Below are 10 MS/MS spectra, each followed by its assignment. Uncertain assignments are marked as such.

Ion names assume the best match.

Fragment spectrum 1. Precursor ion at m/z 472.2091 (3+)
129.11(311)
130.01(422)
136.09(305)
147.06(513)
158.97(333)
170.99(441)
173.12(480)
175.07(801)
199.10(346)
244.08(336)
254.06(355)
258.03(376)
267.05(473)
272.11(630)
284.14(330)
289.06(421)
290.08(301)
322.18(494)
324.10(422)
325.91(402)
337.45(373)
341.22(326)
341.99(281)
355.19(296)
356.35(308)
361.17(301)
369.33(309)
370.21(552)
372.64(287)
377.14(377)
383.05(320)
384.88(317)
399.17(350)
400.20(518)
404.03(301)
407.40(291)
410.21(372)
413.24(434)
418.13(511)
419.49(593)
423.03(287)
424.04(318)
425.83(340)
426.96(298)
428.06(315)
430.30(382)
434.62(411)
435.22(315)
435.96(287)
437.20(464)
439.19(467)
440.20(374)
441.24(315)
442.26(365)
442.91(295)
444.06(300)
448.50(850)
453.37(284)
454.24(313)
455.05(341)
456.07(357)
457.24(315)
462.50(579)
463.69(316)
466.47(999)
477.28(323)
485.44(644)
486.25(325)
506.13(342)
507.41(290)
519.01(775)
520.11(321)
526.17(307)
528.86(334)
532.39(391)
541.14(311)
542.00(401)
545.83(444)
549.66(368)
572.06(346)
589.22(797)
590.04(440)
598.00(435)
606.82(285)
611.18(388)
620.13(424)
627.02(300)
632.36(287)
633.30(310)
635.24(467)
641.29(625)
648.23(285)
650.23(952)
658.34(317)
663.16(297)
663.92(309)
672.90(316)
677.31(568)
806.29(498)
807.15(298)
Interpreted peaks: -
Assignment: no confident match

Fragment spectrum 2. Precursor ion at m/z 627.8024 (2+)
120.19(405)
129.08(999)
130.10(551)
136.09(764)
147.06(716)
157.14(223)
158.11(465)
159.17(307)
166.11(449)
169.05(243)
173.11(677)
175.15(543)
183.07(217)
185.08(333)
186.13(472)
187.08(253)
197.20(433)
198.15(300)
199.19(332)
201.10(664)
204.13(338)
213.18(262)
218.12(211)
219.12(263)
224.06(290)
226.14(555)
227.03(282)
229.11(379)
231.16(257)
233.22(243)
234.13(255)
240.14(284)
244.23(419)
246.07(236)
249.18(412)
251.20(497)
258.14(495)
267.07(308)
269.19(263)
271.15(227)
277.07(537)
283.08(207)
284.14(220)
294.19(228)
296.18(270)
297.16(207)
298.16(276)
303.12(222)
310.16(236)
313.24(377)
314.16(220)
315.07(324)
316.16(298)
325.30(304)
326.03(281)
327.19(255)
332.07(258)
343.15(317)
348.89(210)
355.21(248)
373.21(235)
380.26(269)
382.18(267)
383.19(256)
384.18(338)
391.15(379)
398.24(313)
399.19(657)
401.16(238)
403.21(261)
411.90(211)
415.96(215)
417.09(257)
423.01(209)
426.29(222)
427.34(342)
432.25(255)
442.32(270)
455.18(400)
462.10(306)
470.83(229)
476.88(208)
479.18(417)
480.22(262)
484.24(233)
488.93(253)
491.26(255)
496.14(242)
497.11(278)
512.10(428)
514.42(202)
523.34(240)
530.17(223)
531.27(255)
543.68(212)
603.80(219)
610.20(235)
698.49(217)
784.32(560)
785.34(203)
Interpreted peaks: -
Assignment: no peptide assigned

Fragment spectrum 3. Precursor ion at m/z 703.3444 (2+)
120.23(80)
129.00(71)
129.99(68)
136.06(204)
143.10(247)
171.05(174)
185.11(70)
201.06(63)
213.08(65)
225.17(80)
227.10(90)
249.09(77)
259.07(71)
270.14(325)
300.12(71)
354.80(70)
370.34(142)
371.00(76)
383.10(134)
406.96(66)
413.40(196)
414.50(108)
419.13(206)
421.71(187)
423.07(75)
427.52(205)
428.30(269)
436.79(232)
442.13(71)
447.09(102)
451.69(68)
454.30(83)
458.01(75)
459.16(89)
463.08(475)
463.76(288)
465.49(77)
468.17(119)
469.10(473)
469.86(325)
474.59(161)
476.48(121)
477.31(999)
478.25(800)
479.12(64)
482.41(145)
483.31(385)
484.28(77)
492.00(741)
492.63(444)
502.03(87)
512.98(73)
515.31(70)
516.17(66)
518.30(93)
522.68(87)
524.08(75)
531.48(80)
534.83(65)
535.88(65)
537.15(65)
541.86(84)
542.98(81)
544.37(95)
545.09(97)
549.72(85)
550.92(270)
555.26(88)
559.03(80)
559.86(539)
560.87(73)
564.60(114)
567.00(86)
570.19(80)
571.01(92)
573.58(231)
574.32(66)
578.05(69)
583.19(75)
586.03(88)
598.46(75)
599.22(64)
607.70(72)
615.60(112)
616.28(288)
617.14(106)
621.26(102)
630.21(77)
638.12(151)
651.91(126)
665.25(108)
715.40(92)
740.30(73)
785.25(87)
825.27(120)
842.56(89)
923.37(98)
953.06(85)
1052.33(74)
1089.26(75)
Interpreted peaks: 477.31 [y8(2+)] | 785.25 [y6] | 120.23 [immonium F]
Assignment: QS[Phospho]RPAFSFEKK with an M+1 precursor, 0.40; else AVRSRS[Phospho]WPGGPR, 0.05
The evidence is split between these peptides.

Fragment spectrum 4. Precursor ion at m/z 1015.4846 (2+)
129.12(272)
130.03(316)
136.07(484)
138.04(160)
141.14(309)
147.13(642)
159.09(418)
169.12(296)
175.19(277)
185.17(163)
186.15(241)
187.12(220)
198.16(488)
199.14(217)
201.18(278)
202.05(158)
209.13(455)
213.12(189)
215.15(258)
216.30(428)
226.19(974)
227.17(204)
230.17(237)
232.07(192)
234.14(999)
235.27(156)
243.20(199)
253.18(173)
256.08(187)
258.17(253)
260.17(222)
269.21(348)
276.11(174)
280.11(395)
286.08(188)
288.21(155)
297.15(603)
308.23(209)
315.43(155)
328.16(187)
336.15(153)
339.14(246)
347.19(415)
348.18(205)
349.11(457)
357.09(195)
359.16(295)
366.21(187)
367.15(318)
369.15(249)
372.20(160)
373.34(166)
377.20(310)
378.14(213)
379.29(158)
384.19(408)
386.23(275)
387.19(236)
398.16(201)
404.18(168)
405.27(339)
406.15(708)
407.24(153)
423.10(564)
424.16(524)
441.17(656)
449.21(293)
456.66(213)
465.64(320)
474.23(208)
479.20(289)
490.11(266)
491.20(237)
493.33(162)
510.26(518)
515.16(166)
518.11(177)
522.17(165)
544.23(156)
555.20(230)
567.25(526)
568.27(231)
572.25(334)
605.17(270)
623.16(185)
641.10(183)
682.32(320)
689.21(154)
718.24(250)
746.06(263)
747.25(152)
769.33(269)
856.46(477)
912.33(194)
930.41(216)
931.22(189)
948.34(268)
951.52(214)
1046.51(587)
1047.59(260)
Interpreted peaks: -
Assignment: no peptide assigned

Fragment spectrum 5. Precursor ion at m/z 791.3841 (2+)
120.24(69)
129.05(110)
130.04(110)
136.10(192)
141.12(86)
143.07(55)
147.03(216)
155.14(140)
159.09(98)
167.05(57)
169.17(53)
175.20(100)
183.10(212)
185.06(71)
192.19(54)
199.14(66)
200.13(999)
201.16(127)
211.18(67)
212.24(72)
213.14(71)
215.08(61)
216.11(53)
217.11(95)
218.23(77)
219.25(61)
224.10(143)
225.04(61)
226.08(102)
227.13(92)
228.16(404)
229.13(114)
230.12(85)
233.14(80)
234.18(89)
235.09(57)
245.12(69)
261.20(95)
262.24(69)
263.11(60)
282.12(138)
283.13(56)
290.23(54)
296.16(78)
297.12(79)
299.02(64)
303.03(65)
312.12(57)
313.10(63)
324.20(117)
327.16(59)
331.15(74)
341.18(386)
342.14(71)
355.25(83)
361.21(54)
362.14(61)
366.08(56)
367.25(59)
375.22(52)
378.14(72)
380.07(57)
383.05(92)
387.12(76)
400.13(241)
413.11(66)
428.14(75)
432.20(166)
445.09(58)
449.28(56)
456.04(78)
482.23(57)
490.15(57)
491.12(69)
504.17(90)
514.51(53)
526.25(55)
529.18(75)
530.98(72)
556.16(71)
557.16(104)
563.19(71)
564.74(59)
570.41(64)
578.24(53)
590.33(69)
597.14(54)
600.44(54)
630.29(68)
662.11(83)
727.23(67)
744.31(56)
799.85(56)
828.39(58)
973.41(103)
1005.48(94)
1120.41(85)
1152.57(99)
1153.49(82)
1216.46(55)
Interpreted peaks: -
Assignment: no reliable match

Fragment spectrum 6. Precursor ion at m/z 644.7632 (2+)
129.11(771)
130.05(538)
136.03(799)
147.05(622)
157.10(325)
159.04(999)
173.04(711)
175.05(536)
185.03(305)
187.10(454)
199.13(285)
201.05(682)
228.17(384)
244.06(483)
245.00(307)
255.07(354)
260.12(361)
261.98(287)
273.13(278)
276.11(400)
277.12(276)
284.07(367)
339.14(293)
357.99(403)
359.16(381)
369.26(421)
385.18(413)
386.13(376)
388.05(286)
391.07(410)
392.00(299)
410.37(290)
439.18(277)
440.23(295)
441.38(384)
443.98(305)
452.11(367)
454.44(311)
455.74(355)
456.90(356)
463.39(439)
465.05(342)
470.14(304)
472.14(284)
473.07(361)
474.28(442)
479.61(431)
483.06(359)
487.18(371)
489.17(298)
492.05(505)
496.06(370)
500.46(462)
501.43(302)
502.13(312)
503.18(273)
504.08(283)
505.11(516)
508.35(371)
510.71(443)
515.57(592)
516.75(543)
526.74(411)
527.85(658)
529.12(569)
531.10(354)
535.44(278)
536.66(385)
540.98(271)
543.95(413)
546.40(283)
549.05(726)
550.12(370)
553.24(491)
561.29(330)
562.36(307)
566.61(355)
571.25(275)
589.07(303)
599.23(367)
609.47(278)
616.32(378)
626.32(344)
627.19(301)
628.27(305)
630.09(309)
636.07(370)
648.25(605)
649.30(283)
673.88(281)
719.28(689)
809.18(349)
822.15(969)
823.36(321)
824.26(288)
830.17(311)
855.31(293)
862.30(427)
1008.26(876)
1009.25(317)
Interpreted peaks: 159.04 [immonium W] | 822.15 [y8] | 1008.26 [y9] | 549.05 [y5] | 719.28 [y7] | 147.05 [y1] | 648.25 [y6] | 492.05 [y4] | 276.11 [y2] | 1009.25 [y9 iso1] | 388.05 [y3-NH3] | 472.14 [b4-H3PO4] | 546.40 [y10-H3PO4(2+)] | 649.30 [y6 iso1] | 439.18 [a3]
Assignment: VT[Phospho]WCAVGSEEK, 0.99
Formula: C52H82N13O21PS
Bond coverage: 8 of 10
Organism: Mus musculus

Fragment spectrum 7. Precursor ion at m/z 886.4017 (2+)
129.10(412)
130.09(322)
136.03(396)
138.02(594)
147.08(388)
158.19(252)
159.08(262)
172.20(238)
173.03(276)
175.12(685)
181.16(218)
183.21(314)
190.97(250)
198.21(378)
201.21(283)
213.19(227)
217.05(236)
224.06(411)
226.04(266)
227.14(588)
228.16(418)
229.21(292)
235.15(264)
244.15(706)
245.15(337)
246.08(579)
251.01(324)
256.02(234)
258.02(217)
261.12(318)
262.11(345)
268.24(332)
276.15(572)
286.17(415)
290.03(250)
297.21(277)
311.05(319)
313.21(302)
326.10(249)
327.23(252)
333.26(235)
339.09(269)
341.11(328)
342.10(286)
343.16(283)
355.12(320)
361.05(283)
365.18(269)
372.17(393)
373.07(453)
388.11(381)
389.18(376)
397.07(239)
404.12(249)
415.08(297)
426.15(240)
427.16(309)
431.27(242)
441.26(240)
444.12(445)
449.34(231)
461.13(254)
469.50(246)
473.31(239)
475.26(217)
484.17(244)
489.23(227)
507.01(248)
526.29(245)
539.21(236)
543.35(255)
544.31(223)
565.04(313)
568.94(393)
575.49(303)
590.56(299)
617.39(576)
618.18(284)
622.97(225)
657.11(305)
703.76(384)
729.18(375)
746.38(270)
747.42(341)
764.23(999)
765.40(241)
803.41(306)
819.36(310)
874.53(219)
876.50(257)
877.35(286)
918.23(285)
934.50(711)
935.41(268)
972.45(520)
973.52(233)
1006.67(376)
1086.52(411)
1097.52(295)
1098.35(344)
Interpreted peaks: 244.15 [b2] | 276.15 [y2] | 373.07 [b3 or y3] | 129.10 [y1-H2O] | 147.08 [y1] | 1098.35 [y9] | 355.12 [b3-H2O] | 877.35 [precursor-H2O(2+)] | 226.04 [b2-H2O]
Assignment: KDESDVPFISNS[Phospho]PEK, 0.90; else KDESDVPFIS[Phospho]NSPEK, 0.10
The site of the modification is ambiguous.
Formula: C73H115N18O31P
Bond coverage: 4 of 14

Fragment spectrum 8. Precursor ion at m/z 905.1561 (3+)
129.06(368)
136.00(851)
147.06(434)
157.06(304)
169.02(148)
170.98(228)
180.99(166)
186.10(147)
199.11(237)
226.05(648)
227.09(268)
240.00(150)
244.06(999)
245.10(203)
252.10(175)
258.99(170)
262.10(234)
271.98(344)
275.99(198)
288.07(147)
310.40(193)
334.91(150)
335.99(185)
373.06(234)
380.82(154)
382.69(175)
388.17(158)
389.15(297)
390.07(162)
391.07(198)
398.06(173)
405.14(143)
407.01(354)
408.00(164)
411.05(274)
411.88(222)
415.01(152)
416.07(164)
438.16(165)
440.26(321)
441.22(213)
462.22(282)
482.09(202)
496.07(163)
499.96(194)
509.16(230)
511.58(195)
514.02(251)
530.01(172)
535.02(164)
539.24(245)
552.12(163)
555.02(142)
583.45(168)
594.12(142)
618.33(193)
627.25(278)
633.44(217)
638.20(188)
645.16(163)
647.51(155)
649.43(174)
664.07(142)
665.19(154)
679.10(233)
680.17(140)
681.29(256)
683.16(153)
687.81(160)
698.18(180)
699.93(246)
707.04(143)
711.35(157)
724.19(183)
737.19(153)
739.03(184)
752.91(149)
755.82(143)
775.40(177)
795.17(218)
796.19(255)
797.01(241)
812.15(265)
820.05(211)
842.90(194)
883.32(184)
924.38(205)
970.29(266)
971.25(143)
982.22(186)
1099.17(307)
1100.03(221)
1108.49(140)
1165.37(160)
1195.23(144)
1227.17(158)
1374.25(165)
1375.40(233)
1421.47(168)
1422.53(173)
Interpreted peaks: -
Assignment: unknown

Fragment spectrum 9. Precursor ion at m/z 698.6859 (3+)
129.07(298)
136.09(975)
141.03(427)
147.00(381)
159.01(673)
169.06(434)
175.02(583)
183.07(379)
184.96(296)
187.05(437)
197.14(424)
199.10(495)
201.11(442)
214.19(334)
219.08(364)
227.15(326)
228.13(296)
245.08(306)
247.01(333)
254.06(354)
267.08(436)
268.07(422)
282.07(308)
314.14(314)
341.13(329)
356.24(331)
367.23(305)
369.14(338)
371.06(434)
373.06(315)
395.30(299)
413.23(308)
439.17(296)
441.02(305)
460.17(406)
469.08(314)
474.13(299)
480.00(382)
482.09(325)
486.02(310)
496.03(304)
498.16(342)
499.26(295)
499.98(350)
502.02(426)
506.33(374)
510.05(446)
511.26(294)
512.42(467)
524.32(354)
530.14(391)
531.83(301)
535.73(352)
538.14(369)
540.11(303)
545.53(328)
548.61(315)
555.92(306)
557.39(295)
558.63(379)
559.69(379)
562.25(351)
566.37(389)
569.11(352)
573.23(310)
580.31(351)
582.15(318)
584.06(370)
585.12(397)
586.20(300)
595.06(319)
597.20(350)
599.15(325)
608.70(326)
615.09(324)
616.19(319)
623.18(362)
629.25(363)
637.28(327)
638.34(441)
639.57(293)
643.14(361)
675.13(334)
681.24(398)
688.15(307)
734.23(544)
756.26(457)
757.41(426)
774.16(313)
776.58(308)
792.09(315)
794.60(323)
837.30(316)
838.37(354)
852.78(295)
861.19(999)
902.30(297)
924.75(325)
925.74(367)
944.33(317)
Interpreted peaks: 512.42 [b10(2+)] | 147.00 [y1] | 837.30 [b8] | 373.06 [y3 or b4] | 540.11 [b5] | 129.07 [y1-H2O] | 902.30 [y16-H2O(2+) or y16-NH3(2+)]
Assignment: ESGVS[Phospho]SLPVSLTNIKEEPK, 0.45; else ES[Phospho]GVSSLPVSLTNIKEEPK, 0.25; else ESGVSS[Phospho]LPVSLTNIKEEPK, 0.15
The site of the modification is ambiguous.
Organism: Mus musculus

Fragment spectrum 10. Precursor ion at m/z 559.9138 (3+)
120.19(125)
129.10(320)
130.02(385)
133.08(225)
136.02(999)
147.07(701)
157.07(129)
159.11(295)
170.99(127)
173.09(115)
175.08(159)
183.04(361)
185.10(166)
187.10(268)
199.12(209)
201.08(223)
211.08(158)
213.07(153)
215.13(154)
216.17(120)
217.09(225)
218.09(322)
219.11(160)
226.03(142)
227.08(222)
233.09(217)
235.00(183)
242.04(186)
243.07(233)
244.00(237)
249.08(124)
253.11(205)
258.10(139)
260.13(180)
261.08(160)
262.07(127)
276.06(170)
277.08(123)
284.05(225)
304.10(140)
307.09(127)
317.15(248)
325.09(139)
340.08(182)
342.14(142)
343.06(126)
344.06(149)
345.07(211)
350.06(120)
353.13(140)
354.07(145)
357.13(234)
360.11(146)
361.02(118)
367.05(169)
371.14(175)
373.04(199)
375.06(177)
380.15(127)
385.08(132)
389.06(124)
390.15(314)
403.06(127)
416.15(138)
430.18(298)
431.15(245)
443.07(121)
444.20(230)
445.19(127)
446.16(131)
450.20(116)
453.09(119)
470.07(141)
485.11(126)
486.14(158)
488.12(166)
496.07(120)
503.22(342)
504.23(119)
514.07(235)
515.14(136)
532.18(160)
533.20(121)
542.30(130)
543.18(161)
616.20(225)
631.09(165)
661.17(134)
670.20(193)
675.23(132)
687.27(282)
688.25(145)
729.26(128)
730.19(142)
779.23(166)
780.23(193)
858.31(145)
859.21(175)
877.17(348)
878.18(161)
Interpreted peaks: -
Assignment: not identified

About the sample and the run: Sample organism: Mus musculus. The instrument was Orbitrap Fusion Lumos. Expect fragment mass errors of up to 0.5 m/z.